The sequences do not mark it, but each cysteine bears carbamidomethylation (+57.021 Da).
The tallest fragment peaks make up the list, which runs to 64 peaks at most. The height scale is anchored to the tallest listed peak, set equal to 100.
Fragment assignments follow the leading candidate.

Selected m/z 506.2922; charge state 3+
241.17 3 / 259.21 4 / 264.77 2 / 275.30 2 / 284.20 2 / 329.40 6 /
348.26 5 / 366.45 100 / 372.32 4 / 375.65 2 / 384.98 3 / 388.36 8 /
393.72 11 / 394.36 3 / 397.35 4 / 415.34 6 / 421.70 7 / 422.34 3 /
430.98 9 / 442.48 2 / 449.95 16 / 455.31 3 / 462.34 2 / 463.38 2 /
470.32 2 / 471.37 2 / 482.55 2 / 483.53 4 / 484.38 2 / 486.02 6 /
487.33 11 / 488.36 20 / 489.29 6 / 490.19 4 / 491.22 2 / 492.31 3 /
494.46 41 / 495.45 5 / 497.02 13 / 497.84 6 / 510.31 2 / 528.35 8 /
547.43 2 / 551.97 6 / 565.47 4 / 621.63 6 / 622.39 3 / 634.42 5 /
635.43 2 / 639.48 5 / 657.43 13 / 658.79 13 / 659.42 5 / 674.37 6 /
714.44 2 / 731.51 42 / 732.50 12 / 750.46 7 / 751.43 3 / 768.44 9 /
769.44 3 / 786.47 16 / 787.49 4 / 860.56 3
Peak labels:
275.30,y2
388.36,y3
487.33,y4
634.42,y5
731.51,y6
366.45,y6^2
860.56,y7
430.98,y7^2
551.97,y9^2
658.79,y11^2
415.34,b4
528.35,b5
657.43,b6
786.47,b7
393.72,b7^2
470.32,y4-17
284.20,b3-18
768.44,b7-18
635.43,y5+i
732.50,y6+i
769.44,b7-18+i
787.49,b7+i
Hits: {"VTTILEEPFVIQK": "very strong"}
Modified residues: none
Formula: C71H117N15O21
Error: -0.0 ppm
Matched intensity: 55%
Bonds covered: 9 of 12
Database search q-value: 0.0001
Precursor neutral mass: 1515.855 Da
Order taken from the database: V1-T2, T3-I4, Q12-K13

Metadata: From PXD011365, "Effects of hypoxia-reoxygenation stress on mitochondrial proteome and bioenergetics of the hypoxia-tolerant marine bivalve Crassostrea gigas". Biological source: Magallana gigas. Sample details: material: gill mitochondria; extract: phosphoprotein-enriched mitochondrial proteins. Digestion protease: trypsin. Fragment masses are of low resolution, good to about 0.5 m/z.